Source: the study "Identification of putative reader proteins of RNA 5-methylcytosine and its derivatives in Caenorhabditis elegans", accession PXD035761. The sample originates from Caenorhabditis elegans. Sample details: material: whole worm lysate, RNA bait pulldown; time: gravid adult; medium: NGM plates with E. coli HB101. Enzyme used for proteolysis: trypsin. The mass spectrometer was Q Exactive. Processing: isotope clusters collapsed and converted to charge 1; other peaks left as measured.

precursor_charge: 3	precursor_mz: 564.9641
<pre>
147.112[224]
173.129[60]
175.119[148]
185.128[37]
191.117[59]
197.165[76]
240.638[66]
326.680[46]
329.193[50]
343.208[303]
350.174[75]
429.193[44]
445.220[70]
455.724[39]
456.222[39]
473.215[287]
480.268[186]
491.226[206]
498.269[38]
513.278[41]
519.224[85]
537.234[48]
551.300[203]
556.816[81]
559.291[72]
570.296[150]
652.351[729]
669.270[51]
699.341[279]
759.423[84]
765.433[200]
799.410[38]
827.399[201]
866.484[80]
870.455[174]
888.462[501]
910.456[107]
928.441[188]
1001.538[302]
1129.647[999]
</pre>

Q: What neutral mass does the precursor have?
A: First m/z − 1.00728, then × 3: 1691.870 Da.

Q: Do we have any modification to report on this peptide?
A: Negative.

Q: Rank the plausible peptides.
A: RTAPSGEQTLTAHPAR
Certainty: 0.99
Other possibilities: none in contention

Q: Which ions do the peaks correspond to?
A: 175.119 y1; 343.208 y3; 480.268 y4; 240.638 y4^2; 551.300 y5; 652.351 y6; 326.680 y6^2; 765.433 y7; 866.484 y8; 329.193 b3; 513.278 b5; 570.296 b6; 699.341 b7; 350.174 b7^2; 827.399 b8; 928.441 b9; 455.724 b9-H2O^2; 799.410 a8; 559.291 prec-NH3^3; 456.222 b9-H2O^2 iso1

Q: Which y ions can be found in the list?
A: y1, y3, y4, y5, y6, y7 and y8.